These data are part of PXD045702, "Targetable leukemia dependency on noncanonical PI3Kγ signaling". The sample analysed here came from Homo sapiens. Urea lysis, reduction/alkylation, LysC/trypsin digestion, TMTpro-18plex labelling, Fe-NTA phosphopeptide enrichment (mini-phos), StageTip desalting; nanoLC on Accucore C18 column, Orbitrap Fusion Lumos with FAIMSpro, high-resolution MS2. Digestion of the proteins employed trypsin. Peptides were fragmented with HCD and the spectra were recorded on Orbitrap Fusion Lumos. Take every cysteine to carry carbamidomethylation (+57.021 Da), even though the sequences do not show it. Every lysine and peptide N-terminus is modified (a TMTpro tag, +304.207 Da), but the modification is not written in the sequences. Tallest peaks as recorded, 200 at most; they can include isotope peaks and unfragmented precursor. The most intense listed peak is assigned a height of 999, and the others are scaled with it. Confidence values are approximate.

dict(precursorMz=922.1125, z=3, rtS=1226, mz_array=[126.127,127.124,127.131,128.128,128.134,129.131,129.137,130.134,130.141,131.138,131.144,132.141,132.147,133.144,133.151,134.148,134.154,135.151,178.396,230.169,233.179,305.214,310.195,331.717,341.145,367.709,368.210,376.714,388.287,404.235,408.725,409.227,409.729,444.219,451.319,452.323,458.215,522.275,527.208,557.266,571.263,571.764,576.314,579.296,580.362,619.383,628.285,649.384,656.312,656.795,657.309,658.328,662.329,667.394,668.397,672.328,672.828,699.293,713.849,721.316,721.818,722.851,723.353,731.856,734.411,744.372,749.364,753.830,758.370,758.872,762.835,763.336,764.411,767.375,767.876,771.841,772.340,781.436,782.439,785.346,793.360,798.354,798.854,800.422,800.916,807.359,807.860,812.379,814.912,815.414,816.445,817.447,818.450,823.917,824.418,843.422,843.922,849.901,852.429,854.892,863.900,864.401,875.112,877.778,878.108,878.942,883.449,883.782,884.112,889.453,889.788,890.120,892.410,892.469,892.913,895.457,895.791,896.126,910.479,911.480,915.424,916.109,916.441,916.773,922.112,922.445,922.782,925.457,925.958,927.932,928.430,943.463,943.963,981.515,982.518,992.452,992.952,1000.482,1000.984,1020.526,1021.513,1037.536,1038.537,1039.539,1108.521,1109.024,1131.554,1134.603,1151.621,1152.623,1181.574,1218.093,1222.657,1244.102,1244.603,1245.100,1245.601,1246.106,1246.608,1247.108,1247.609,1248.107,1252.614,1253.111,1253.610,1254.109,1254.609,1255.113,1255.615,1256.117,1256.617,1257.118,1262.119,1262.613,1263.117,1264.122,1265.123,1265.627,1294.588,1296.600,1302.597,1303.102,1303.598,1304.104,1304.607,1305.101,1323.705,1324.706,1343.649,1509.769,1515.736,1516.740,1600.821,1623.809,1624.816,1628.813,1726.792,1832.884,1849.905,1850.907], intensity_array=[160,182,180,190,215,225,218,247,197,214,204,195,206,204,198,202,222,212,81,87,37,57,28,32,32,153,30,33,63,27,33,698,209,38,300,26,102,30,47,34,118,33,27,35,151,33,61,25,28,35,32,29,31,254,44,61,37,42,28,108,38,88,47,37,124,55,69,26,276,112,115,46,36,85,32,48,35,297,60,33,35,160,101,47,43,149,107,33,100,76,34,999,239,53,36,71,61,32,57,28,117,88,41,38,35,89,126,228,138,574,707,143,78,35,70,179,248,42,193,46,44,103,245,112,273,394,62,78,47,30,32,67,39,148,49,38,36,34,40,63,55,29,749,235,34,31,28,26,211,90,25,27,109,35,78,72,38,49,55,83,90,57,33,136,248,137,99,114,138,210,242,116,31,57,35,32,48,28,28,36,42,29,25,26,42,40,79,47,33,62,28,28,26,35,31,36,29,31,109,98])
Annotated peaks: 126.127 tag reporter, 127.124 tag reporter, 127.131 tag reporter, 128.128 tag reporter, 128.134 tag reporter, 129.131 tag reporter, 129.137 tag reporter, 130.134 tag reporter, 130.141 tag reporter, 131.138 tag reporter, 131.144 tag reporter, 132.141 tag reporter, 132.147 tag reporter, 133.144 tag reporter, 133.151 tag reporter, 134.148 tag reporter, 134.154 tag reporter, 135.151 tag reporter, 305.214 tag ion, 310.195 b3^2, 341.145 int PEN, 367.709 b4^2, 368.210 b4^2 M+1, 409.227 b5-98^2, 409.729 b5-98^2 M+1, 451.319 y1, 452.323 y1 M+1, 458.215 b5^2, 522.275 b7-98^2, 527.208 int PENGE, 571.263 b7^2, 571.764 b7^2 M+1, 576.314 y8^2, 579.296 b8-98^2, 580.362 y2, 619.383 b3, 628.285 b8^2, 649.384 y3-18, 656.795 b9^2, 667.394 y3, 668.397 y3 M+1, 672.328 b10-98^2, 672.828 b10-98^2 M+1, 721.316 b10^2, 721.818 b10^2 M+1, 722.851 b11-98^2, 723.353 b11-98^2 M+1, 734.411 b4, 758.370 b12-98^2, 758.872 b12-98^2 M+1, 762.835 b11-18^2, 763.336 b11-18^2 M+1, 764.411 y4-17, 771.841 b11^2, 772.340 b11^2 M+1, 781.436 y4, 782.439 y4 M+1, 798.354 b12-18^2, 798.854 b12-18^2 M+1, 807.359 b12^2, 807.860 b12^2 M+1, 814.912 b13-98^2, 815.414 b13-98^2 M+1, 817.447 b5-98, 818.450 b5-98 M+1, 843.422 b14-98^2, 843.922 b14-98^2 M+1, 854.892 b13-18^2, 863.900 b13^2, 864.401 b13^2 M+1, 878.942 b15-98^2, 889.453 p-98^3, 889.788 p-98^3 M+1, 890.120 p-98^3 M+2, 892.410 b14^2, 892.469 y5-18, 892.913 b14^2 M+1, 910.479 y5, 911.480 y5 M+1, 915.424 b5, 916.109 p-18^3, 916.441 p-17^3, 916.773 p-17^3 M+1, 922.112 p^3, 922.445 p^3 M+1, 922.782 p^3 M+2, 925.457 y15^2, 925.958 y15^2 M+1, 927.932 b15^2, 928.430 b15^2 M+1, 943.463 b16-98^2, 943.963 b16-98^2 M+1, 981.515 y6, 982.518 y6 M+1, 992.452 b16^2, 992.952 b16^2 M+1, 1000.482 b17-98^2, 1000.984 b17-98^2 M+1, 1020.526 y7-18, 1021.513 y7-17, 1038.537 y7, 1039.539 y7 M+1, 1108.521 b19-98^2, 1109.024 b19-98^2 M+1, 1134.603 y8-17, 1151.621 y8, 1152.623 y8 M+1, 1222.657 y9, 1323.705 y10, 1324.706 y10 M+1, 1343.649 b10-98, 1509.769 y12, 1515.736 b12-98, 1516.740 b12-98 M+1, 1623.809 y13, 1624.816 y13 M+1, 1628.813 b13-98, 1726.792 b13, 1832.884 y15-17, 1849.905 y15, 1850.907 y15 M+1
Proposed peptides:
1. TGRDT(ph)PENGETAIGAENSEK (99%)
Calculated mass: 2763.3209 Da | Mass error: -1.9 ppm | Matched intensity: 76% | From protein: Formin-binding protein 4 (FNBP4, Q8N3X1) | Organism: Homo sapiens | Observed mass: 2763.316 Da | Residues whose order the peaks leave open: T1-R3, P6-E7